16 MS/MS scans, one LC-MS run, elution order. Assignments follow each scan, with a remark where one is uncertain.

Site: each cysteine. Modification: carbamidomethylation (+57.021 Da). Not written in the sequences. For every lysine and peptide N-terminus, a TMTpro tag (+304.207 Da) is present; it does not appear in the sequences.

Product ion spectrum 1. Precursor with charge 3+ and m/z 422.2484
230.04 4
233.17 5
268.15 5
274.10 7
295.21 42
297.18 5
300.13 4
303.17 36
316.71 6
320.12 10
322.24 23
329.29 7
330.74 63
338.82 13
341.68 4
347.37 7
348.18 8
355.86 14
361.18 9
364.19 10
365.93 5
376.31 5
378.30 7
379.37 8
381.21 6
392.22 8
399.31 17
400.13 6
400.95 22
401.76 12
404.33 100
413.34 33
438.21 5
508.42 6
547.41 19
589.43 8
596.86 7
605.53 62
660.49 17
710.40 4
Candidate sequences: unidentified

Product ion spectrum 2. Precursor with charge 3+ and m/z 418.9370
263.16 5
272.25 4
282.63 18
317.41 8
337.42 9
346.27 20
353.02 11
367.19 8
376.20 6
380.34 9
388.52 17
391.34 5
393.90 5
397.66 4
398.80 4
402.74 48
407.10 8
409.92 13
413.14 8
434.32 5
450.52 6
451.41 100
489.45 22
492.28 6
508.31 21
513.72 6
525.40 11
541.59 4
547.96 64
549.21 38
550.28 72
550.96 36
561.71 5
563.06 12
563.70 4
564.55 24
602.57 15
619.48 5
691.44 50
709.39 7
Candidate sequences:
1) ALLQPRPR 60%
Peak identities:
- 263.16: y4²⁺
- 272.25: y2
- 376.20: b1
- 489.45: b2
- 525.40: y4
- 602.57: b3

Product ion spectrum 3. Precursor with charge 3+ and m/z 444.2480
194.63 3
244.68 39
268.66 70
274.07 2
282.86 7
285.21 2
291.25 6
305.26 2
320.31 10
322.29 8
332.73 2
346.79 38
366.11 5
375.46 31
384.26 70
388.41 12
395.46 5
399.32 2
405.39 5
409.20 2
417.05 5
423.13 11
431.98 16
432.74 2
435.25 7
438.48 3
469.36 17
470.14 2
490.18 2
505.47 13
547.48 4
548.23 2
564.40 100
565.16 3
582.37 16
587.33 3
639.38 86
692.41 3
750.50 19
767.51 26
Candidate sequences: none found

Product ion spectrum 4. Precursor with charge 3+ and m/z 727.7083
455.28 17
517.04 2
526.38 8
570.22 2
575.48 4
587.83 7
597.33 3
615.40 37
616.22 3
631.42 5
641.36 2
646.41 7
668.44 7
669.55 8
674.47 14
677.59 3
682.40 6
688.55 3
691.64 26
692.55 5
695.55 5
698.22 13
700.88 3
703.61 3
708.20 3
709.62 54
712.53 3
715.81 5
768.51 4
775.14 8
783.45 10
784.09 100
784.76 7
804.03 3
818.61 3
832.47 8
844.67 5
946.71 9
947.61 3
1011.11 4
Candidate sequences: unidentified

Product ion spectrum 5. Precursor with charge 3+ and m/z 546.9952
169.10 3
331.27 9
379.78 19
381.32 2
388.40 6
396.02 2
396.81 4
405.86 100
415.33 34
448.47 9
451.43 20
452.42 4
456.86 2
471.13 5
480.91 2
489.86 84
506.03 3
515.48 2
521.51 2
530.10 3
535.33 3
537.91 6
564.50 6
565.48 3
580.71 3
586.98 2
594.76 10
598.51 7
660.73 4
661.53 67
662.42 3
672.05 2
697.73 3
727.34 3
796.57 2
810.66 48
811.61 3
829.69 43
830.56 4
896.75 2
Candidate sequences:
1) CVVLSDPLK 15%
2) ETERASPIK 10%
Different peptides fit this precursor.
Peak identities for the leading candidate:
- 331.27: y3²⁺
- 379.78: b4-H2O²⁺ or y4-H2O²⁺
- 451.43: y1
- 452.42: y1 M+1
- 489.86: b6²⁺
- 594.76: b8²⁺
- 661.53: y3
- 662.42: y3 M+1

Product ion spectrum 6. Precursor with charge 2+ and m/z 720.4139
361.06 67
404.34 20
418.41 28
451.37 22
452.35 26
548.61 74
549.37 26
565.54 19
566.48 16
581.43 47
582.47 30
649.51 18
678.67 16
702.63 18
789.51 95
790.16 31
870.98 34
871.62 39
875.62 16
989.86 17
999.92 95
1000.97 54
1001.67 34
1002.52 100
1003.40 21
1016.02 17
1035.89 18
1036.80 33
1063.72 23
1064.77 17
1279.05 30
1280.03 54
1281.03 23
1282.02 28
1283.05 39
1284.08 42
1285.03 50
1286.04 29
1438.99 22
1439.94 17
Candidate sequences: no peptide assigned

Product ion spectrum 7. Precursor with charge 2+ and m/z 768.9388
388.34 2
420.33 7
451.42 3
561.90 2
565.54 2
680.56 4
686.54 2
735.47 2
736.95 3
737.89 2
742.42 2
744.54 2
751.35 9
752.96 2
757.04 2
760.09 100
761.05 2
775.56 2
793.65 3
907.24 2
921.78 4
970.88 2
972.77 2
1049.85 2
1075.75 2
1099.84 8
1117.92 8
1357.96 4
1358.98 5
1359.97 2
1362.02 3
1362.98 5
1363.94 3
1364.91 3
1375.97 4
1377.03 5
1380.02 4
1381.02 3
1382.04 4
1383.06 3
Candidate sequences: no reliable match

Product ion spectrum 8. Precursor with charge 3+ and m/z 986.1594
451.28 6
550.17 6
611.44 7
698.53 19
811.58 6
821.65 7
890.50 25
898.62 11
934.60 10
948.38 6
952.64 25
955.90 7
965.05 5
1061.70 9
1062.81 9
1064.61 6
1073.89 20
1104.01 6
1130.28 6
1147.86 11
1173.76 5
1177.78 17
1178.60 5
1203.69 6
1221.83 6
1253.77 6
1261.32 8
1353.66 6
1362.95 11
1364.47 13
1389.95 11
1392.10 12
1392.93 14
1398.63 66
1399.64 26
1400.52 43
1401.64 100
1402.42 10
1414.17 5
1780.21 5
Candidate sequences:
1) MNLSAIQDREICCYSISCK 99%
Peak identities:
- 611.44: y2
- 698.53: y3
- 811.58: y4
- 821.65: b5
- 890.50: y11²⁺
- 898.62: y5
- 934.60: b6
- 1061.70: y6
- 1062.81: b7
- 1064.61: b15-H2O²⁺
- 1073.89: b15²⁺
- 1104.01: y15²⁺
- 1130.28: b16²⁺
- 1147.86: y16²⁺
- 1173.76: b17²⁺
- 1177.78: b8
- 1178.60: b8 M+1
- 1203.69: y7-H2O
- 1221.83: y7
- 1253.77: b18²⁺
- 1261.32: y18²⁺

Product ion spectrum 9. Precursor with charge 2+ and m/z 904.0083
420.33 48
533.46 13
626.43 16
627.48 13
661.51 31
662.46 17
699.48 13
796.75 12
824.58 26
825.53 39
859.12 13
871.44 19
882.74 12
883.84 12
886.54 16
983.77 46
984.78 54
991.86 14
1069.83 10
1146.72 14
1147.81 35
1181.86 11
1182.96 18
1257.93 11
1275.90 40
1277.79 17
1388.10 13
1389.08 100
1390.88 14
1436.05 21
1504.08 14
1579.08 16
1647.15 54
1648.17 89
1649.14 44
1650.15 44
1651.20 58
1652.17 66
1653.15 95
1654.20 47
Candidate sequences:
1) DIQYPFLGPVPTR 90%
Peak identities:
- 420.33: b1
- 533.46: b2
- 626.43: y6
- 661.51: b3
- 662.46: b3 M+1
- 824.58: b4
- 886.54: y8
- 983.77: y9
- 1146.72: y10
- 1181.86: b7

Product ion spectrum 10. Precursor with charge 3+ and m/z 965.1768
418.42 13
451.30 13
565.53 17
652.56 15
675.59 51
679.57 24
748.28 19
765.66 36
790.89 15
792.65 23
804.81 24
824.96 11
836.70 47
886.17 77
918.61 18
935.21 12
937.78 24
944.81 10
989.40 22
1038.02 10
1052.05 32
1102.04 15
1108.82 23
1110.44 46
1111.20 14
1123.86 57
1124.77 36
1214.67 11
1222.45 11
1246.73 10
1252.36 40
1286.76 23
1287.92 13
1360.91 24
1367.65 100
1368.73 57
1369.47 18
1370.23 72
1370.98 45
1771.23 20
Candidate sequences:
1) SPADQDRFICIYPAYLNNK 99%
Peak identities:
- 451.30: y1
- 565.53: y2
- 675.59: b4
- 679.57: y3
- 748.28: b10²⁺
- 792.65: y4
- 804.81: b11²⁺
- 886.17: b12²⁺
- 918.61: b6
- 937.78: y5-H2O
- 1110.44: y15²⁺
- 1123.86: y7
- 1124.77: y7 M+1
- 1222.45: b18²⁺
- 1286.76: y8
- 1287.92: y8 M+1
- 1771.23: b12

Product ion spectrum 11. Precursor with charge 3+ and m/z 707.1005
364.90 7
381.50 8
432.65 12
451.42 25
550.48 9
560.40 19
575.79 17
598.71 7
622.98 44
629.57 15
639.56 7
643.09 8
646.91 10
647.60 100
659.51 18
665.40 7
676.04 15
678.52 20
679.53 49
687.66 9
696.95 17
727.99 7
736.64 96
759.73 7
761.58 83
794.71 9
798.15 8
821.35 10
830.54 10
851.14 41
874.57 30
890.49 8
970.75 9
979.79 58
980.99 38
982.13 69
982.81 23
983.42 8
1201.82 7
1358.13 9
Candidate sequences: no peptide assigned

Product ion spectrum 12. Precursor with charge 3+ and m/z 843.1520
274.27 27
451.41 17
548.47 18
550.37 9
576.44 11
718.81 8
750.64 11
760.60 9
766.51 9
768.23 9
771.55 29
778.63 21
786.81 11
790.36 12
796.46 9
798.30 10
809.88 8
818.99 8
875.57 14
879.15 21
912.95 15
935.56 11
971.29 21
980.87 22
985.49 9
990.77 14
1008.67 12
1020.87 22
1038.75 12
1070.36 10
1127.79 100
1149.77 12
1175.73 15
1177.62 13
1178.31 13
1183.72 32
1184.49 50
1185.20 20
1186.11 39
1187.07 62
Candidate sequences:
1) TGISDVFAKNDLAVVDVR 90%
Peak identities:
- 274.27: y2
- 548.47: a3 or b8²⁺
- 576.44: b3
- 760.60: b5-H2O
- 771.55: y7
- 778.63: b5
- 875.57: y13²⁺
- 879.15: b11²⁺
- 935.56: b12²⁺
- 971.29: b13²⁺
- 1020.87: b14²⁺
- 1070.36: b15²⁺
- 1127.79: b16²⁺
- 1177.62: b17²⁺

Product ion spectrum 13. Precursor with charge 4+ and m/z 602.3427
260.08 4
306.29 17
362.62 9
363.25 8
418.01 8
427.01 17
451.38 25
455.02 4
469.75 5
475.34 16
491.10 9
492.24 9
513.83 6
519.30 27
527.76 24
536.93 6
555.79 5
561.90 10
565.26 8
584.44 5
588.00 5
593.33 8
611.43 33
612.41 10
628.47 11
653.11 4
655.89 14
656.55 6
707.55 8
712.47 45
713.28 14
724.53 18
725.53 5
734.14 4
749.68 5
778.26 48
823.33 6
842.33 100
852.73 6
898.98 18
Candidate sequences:
1) RYTISSALNLMQICK 98%
Peak identities:
- 306.29: y2²⁺
- 427.01: y4²⁺
- 451.38: y1
- 593.33: y2-H2O
- 611.43: y2
- 612.41: y2 M+1
- 655.89: b9²⁺
- 712.47: b10²⁺
- 724.53: y3
- 778.26: b11²⁺
- 842.33: b12²⁺
- 852.73: y4
- 898.98: b13²⁺

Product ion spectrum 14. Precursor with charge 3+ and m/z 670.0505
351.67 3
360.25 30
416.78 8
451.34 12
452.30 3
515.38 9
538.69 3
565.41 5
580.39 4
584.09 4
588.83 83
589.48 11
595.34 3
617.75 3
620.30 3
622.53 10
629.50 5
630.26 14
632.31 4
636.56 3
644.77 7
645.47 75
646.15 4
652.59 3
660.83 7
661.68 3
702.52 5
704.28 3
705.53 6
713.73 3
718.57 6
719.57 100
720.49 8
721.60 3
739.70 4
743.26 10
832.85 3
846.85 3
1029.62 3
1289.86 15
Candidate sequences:
1) GDIDPLNFLPGNK 99%
Peak identities:
- 360.25: y4²⁺
- 416.78: y5²⁺
- 451.34: y1
- 452.30: y1 M+1
- 515.38: b7²⁺
- 565.41: y2
- 588.83: b8²⁺
- 622.53: y3
- 636.56: b9-H2O²⁺
- 645.47: b9²⁺
- 652.59: y9²⁺
- 702.52: y4-NH3
- 705.53: b4
- 719.57: y4
- 720.49: y4 M+1
- 1029.62: b7
- 1289.86: b9

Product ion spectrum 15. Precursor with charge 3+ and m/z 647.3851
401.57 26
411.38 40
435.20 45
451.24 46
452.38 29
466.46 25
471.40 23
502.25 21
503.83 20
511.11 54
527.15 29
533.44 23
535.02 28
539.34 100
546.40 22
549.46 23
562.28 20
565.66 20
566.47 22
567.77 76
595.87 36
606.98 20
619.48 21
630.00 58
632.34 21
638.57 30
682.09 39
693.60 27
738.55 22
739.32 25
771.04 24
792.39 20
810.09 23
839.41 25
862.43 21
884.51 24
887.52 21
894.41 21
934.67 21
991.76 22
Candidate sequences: not identified

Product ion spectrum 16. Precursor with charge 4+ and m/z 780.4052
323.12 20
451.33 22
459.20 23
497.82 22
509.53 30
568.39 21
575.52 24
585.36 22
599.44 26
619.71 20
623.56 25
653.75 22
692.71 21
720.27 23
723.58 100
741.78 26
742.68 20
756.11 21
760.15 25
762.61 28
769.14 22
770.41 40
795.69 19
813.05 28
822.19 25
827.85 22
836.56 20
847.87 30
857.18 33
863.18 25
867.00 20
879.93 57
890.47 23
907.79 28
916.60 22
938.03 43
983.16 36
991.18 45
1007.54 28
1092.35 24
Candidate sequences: no confident match

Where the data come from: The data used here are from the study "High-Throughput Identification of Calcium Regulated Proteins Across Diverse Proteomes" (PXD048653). The sample comes from Homo sapiens. Sample details: strain: HEK293T; material: cell lysate, soluble fraction after heating; treatment: thermal gradient 42-62 °C (PISA). Proteins were digested with trypsin. Data were collected with CID fragmentation on Orbitrap Eclipse. Fragment tolerance: 0.5 m/z.